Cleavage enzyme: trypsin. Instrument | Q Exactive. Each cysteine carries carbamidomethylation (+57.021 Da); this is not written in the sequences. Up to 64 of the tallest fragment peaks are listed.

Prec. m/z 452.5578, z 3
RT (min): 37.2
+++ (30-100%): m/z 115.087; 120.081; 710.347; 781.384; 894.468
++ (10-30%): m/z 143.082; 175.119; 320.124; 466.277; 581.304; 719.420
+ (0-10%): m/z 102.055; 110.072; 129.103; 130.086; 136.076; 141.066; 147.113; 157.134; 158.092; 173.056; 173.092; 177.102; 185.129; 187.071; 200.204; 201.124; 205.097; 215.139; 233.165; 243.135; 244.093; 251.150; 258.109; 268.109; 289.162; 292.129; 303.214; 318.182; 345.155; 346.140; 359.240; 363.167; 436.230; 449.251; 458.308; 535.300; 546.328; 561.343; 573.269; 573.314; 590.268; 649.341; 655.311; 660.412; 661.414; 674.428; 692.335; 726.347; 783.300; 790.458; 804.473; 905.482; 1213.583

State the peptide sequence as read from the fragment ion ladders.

Neutral precursor mass: 1354.652 Da, from m/z 452.5578 at charge 3+.

The y series is read from the C-terminus and starts from water plus a proton (19.018):
y1 175.119: +156.101 = R
y2 303.214: +128.095 = K
y3 466.277: +163.063 = Y
y4 581.304: +115.027 = D
y5 710.347: +129.043 = E
y6 781.384: +71.037 = A
y7 894.468: +113.084 = L/I
y? 1213.583: +319.115 = a gap that this step does not resolve
What remains between the final y ion and the whole peptide (MH+)? 142.08 = perhaps A + A

b fragments, read from the N-terminus, starting with one proton (1.007):
b2 143.082: +142.075 = perhaps A + A
b3 258.109: +115.027 = D

Given the precursor mass, the b ion at 258.109 and the y ion at 894.468 break bonds that are 204.09 apart: maybe F + G; order not shown

The steps fix [gap 142.075]D[gap 204.09]LAEDYKR, where a mass stands for residues that they leave open. L = Leu or Ile.

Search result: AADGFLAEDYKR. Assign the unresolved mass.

The gap of 142.075 is AA, calculated 142.074.
The gap of 204.09 is GF, calculated 204.090.
Whole peptide: calculated 1354.652 Da, measured 1354.652.

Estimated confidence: firm, 99%
Peak identities: y6 (781.38), F immonium (120.08), y7 (894.47), y5 (710.35), a2 (115.09), y1 (175.12), y3 (466.28), b2 (143.08), int. DGF (320.12), y4 (581.30), int. LA-CO (157.13), int. GF-CO (177.10), Y immonium (136.08), y10 (1213.58), int. LA (185.13), int. GF (205.10), E immonium (102.06), int. AD (187.07), int. ADG (244.09), y5-H2O (692.34), y2 (303.21), int. GFL (318.18), y3-NH3 (449.25), y1-NH3 (158.09), int. DG (173.06), b3 (258.11)